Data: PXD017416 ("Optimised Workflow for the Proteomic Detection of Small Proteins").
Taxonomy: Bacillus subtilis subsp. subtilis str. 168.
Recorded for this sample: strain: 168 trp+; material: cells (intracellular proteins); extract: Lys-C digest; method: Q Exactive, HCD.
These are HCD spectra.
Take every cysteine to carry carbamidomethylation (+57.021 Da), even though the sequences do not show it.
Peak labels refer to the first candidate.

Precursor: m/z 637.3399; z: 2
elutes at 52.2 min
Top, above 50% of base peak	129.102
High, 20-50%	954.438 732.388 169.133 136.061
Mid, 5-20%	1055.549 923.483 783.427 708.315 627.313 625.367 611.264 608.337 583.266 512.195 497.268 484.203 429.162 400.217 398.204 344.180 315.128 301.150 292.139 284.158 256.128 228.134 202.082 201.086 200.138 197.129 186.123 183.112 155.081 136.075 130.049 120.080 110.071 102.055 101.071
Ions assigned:
* 102.055 = imm(E)
* 186.123 = b2
* 783.427 = b8
* 923.483 = b10-H2O
* 1055.549 = b11
Likeliest peptide: KGLAVEANASNIS, probability 60%